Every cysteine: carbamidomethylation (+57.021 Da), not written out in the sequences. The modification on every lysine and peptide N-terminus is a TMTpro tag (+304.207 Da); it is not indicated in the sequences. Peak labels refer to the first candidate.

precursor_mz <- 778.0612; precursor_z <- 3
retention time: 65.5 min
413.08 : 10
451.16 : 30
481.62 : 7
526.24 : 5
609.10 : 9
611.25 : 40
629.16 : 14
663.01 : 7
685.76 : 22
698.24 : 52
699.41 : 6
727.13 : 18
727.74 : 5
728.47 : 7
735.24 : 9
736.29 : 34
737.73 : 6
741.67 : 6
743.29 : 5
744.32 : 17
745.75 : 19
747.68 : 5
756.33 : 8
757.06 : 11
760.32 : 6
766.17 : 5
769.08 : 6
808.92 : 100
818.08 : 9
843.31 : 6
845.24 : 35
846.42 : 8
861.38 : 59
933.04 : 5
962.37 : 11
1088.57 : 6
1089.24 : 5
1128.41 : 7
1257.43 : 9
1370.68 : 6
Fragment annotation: 451.16 (y1 +K), 611.25 (y2 +C), 698.24 (y3 +S), 962.37 (y5 +TY), 481.62 (y5 2+), 744.32 (y10 2+), 808.92 (y11 2+ +E), 845.24 (b4), 1128.41 (b7 +PGE), 1257.43 (b8 +E), 629.16 (b8 2+), 1370.68 (b9 +I), 685.76 (b9 2+), 736.29 (b10 2+ +T), 818.08 (b11 2+ +Y), 843.31 (y4-H2O), 735.24 (y10-H2O 2+), 727.13 (b10-H2O 2+), 861.38 (y4 or b12 2+), 699.41 (y3 M+1), 846.42 (b4 M+1)
Peptide: TFYEPGEEITYSCK (confidence 99%)
Modifications: only the fixed ones | Chemical formula: C93[13C]14H160N18[15N]4O33S | Calculated mass: 2331.1590 Da | Mass error: +1.2 ppm | Explained intensity: 79% | Bond coverage: 9 of 13 | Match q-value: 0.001 | Protein match: Beta-2-glycoprotein 1 (APOH, P02749) | Measured neutral mass: 2331.162 Da | Order taken from the database: T1-Y3, P5-E7

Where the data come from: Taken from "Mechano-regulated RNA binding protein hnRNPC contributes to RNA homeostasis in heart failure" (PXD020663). The origin of the sample is Homo sapiens. Cleavage enzyme: trypsin. The spectra come from Orbitrap Fusion Lumos, and fragmentation was by CID. Low-resolution MS/MS; allow 0.5 m/z on fragment masses.